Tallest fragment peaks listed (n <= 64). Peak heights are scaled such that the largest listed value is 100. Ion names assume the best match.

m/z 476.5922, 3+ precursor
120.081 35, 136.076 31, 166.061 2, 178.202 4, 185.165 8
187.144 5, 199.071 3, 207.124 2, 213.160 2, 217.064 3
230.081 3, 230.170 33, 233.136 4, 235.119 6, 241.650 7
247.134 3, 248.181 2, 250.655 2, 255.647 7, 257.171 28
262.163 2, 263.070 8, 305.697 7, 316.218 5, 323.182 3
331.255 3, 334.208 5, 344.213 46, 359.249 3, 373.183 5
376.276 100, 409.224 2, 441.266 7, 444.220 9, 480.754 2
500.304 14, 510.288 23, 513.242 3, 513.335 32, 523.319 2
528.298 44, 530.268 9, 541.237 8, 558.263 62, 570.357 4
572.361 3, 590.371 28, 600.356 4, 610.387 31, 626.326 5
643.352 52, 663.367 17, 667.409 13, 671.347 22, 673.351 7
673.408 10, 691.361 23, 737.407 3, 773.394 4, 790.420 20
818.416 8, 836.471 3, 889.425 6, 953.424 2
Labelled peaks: y1 +K[+229.1629] at 376.276; y3 +DV at 590.371; y4 +M[+15.9949] at 737.407; b1 +[+229.1629]-N at 344.213; b2 +P at 441.266; b3 +S at 528.298; b4 +Y at 691.361; b6 +M[+15.9949]D at 953.424; y1-NH3 at 359.249; y3-H2O at 572.361; y4-CH4SO at 673.408; y5-CH4SO at 836.471; b3-H2O at 510.288; b4-H2O at 673.351; b6-CH4SO at 889.425; a1 at 316.218; a3 at 500.304; a4 at 663.367; immonium Y at 136.076; tag ion at 230.170
Hits:
1) [+229.1629]-NPSYM[+15.9949]DVK[+229.1629]	secure, 99%
Modified residues: a TMT 6/10/11-plex tag on the N-terminus, oxidation on M5 and a TMT 6/10/11-plex tag on K8
Calculated monoisotopic mass: 1426.7532 Da
Bond coverage: 7 of 7
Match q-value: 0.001
Precursor neutral mass: 1426.755 Da
Order not shown by the fragments: none

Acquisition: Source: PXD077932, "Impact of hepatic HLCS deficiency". Material from Mus musculus was analysed. Recorded for this sample: run type: fraction series; material: liver; genotype: Hlcs floxed; time: 24 h fasted; tmt mix: eGFP-injected control and iCre-injected Hlcs liver knockout; fraction: 14. The enzyme used for digestion was trypsin. Acquired on Orbitrap Fusion Lumos with HCD.